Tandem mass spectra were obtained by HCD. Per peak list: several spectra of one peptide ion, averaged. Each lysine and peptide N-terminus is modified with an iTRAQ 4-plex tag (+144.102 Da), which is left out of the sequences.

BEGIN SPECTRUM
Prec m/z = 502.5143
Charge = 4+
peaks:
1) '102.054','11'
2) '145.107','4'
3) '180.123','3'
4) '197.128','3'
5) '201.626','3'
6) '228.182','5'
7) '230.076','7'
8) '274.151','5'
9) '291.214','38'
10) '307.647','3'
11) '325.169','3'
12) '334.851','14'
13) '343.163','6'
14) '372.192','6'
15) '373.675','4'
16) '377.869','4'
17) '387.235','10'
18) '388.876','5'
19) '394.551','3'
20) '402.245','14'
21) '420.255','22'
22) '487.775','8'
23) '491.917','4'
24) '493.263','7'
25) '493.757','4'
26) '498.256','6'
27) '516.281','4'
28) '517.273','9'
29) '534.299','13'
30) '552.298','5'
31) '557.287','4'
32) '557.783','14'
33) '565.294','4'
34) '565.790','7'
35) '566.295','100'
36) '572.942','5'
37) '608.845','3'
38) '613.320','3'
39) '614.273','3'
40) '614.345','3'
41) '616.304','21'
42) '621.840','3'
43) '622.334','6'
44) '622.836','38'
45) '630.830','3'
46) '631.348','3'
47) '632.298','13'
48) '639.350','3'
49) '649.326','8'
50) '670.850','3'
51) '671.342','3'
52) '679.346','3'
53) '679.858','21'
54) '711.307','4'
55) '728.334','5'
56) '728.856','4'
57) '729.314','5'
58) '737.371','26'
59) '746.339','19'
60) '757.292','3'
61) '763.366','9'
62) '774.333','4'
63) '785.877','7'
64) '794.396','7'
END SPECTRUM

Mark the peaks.
102.054,E immonium
145.107,cleaved tag
201.626,y2-18(2+)
230.076,int. ND
274.151,b1
291.214,y1
325.169,y4(2+)
343.163,int. IND
373.675,y5-17(2+)
387.235,b2
402.245,y2-18
420.255,y2
493.263,b6-17(2+)
493.757,b6-17(2+) M+1
498.256,precursor-17(4+)
516.281,y3-18
517.273,y3-17
534.299,y3
557.287,b7-18(2+)
557.783,b7-17(2+)
566.295,b7(2+)
616.304,b4
622.836,b8(2+)
630.830,y8-17(2+)
632.298,y4-17
639.350,y8(2+)
649.326,y4
670.850,b9-18(2+)
671.342,b9-17(2+)
679.858,b9(2+)
728.856,b10-17(2+)
737.371,b10(2+)
746.339,y5-17
763.366,y5
785.877,b11-17(2+)
794.396,b11(2+)

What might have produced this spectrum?
  EINDNKEINDNEK 99%

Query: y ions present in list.
y1, y2, y3, y4, y5 and y8.

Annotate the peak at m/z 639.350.
The ion y8(2+) accounts for m/z 639.350: the last 8 residues (KEINDNEK), charge 2+.

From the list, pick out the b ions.
b1, b2, b4, b7, b8, b9, b10 and b11.